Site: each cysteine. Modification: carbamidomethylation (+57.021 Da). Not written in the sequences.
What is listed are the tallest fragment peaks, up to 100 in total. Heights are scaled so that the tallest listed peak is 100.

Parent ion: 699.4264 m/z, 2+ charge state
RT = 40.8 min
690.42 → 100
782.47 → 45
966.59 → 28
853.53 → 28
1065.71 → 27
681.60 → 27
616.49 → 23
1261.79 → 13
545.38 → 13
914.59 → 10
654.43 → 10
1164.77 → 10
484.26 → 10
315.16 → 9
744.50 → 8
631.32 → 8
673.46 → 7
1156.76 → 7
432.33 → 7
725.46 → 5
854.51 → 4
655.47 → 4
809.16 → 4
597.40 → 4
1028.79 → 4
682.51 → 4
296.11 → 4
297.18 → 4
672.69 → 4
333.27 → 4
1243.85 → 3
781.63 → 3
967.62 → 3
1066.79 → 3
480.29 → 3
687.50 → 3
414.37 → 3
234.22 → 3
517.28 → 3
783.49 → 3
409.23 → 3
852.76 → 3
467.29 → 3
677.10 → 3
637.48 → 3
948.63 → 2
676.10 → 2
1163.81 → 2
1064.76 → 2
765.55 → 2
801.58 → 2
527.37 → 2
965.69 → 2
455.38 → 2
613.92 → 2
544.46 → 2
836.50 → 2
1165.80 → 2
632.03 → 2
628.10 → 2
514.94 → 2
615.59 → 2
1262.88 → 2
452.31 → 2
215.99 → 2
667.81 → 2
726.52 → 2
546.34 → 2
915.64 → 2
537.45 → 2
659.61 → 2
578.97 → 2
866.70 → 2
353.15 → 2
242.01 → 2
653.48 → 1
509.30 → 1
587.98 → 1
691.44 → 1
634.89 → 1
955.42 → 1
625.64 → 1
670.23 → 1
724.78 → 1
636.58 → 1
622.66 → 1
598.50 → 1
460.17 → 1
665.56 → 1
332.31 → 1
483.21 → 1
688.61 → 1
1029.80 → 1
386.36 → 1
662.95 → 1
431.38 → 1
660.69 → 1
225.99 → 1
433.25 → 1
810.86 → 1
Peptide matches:
1) K(+8.01)PVVLAGAGINQSK(+8.01) 99%
PTMs: a heavy SILAC label on K1 and a heavy SILAC label on K14
Precursor mass error: +0.7 ppm
Bonds covered: 12 of 13
Protein match: Acetolactate synthase (ilvB, A0A0H3K9N7)
Species: Staphylococcus aureus
Neutral mass: 1396.838 Da
Assigned peaks:
- y4, 484.26
- y5, 597.40
- y6, 654.43
- y7, 725.46
- y8, 782.47
- y9, 853.53
- y10, 966.59
- y11, 1065.71
- y12, 1164.77
- y13, 1261.79
- b2, 234.22
- b3, 333.27
- b4, 432.33
- b5, 545.38
- b6, 616.49
- b7, 673.46
- b8, 744.50
- b9, 801.58
- b10, 914.59
- b11, 1028.79
- b12, 1156.76
- y4-NH3, 467.29
- y6-NH3, 637.48
- y9-NH3, 836.50
- y10-H2O, 948.63
- b3-H2O, 315.16
- b4-H2O, 414.37
- b5-H2O, 527.37
- p-H2O++, 690.42
- b4 13C, 433.25
- b5 13C, 546.34
- y9 13C, 854.51
- b10 13C, 915.64
- y10 13C, 967.62
- b11 13C, 1029.80
- y11 13C, 1066.79
- y12 13C, 1165.80
- y13 13C, 1262.88

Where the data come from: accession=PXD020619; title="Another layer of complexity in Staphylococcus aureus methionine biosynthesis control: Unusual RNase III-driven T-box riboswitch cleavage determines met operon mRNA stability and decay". Species of origin: Staphylococcus aureus subsp. aureus str. Newman. For digestion, trypsin was used. Fragmented using CID. Expect fragment mass errors of up to 0.5 m/z.